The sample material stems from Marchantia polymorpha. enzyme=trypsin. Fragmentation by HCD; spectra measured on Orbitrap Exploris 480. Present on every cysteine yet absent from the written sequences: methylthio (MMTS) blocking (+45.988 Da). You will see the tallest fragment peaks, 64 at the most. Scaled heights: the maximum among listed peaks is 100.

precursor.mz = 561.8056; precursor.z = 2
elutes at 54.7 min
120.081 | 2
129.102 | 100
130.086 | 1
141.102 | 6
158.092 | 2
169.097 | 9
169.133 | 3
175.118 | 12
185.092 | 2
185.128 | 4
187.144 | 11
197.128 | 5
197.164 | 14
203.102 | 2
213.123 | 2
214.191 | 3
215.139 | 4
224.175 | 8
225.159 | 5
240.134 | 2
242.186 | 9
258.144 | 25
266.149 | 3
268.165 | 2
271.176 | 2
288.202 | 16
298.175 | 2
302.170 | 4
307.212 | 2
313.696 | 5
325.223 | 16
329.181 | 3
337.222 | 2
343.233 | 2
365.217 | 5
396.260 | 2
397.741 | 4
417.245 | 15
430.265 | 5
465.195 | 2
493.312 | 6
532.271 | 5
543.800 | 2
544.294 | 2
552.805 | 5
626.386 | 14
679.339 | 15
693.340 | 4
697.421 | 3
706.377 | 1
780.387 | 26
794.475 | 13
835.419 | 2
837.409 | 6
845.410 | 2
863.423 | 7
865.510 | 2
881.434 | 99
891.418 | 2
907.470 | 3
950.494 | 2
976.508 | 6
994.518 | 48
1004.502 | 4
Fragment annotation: 175.12: y_1+ +R; 288.20: y_2+ +L; 417.25: y_3+ +E; 532.27: y_4+ +D; 679.34: y_5+ +F; 780.39: y_6+ +T; 881.43: y_7+ +T; 994.52: y_8+ +L; 242.19: b_2+ +KL; 343.23: b_3+ +T; 706.38: b_6+ +TFD; 835.42: b_7+ +E; 158.09: y_1-NH3+; 271.18: y_2-NH3+; 863.42: y_7-H2O+; 976.51: y_8-H2O+; 224.18: b_2-H2O+; 225.16: b_2-NH3+; 325.22: b_3-H2O+; 214.19: a_2+; 552.81: parent-H2O++; 185.09: internal-TT-H2O; 187.14: internal-LT-CO; 197.13: internal-LT-H2O; 203.10: internal-TT; 215.14: internal-LT; 465.20: internal-TTFD; 120.08: imm(F)
Best candidate: KLTTFDELR [high, 90%]
Elemental formula: C50H83N13O16 | Error: -10.2 ppm | Intensity explained: 55% | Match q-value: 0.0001 | Protein match: COR domain-containing protein (Mp_1g27080, A0AAF6AUR5) | Residues: 1391-1399 | Taxon: Marchantia polymorpha | Neutral mass: 1121.597 Da